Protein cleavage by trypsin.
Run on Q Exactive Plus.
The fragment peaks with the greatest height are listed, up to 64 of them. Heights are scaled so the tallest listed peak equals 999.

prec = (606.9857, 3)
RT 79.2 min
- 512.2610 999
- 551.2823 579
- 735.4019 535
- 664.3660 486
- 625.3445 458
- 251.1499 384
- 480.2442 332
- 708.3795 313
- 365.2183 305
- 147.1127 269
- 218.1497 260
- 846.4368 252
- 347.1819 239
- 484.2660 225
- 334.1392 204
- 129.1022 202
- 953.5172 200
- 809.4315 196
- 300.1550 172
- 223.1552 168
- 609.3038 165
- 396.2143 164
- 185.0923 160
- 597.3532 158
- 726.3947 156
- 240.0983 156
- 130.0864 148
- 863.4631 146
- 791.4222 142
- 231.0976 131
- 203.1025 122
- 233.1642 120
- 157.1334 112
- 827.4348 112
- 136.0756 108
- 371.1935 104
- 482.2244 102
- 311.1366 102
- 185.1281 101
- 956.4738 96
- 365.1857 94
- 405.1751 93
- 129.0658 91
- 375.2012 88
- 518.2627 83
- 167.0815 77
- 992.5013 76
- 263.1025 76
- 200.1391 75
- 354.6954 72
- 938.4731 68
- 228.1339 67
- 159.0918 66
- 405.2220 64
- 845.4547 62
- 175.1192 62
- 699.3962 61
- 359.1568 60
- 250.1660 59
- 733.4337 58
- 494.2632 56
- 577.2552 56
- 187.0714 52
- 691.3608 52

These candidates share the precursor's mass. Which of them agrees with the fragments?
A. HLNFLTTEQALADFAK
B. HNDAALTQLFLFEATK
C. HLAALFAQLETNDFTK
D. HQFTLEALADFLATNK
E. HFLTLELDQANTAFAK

Option A: HLNFLTTEQALADFAK.

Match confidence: very high
Identified fragments: 129.1022 = y1-H2O; 130.0864 = y1-NH3; 147.1127 = y1; 157.1334 = internal AL-CO; 185.0923 = internal TT-H2O; 185.1281 = internal AL; 187.0714 = internal AD; 200.1391 = y2-H2O; 203.1025 = internal TT; 218.1497 = y2; 223.1552 = a2; 228.1339 = internal LN; 231.0976 = internal TE; 251.1499 = b2; 263.1025 = internal DF; 300.1550 = internal LAD; 334.1392 = internal ADF; 347.1819 = b3-H2O; 354.6954 = b6-H2O++; 359.1568 = internal TEQ; 365.2183 = y3; 371.1935 = internal ALAD; 375.2012 = internal LNF; 405.1751 = internal ADFA; 405.2220 = b7-H2O++; 480.2442 = y4; 484.2660 = a4; 512.2610 = b4; 551.2823 = y5; 597.3532 = a5; 625.3445 = b5; 664.3660 = y6; 708.3795 = b6-H2O; 726.3947 = b6; 735.4019 = y7; 809.4315 = b7-H2O; 827.4348 = b7; 845.4547 = y8-H2O; 846.4368 = y8-NH3; 863.4631 = y8; 938.4731 = b8-H2O; 956.4738 = b8; 992.5013 = y9